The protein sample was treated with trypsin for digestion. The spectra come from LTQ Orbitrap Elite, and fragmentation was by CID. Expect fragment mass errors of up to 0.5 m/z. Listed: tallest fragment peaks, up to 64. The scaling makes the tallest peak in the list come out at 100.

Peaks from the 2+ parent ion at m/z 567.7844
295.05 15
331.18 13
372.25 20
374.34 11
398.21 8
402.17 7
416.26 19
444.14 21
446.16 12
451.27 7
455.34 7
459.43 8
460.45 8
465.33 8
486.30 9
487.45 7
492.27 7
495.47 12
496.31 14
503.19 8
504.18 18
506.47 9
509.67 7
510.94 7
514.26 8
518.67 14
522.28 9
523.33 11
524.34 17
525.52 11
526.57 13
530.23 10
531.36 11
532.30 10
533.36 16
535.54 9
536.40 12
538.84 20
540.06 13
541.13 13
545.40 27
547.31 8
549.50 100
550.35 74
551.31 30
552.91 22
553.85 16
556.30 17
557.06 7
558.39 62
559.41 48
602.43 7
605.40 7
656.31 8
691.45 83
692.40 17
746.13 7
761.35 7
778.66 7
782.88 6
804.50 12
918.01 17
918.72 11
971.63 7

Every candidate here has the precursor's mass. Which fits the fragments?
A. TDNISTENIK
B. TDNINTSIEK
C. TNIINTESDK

TDNISTENIK, candidate A.

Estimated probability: 98%
Ions assigned: y6 at 691.45, precursor-H2O++ at 558.39, b4 at 444.14, a4 at 416.26, y6 iso1 at 692.40, b3 at 331.18, y7 at 804.50, b5 at 531.36, y3 at 374.34, y4-NH3 at 486.30, b5-NH3 at 514.26, y4 at 503.19, b7 at 761.35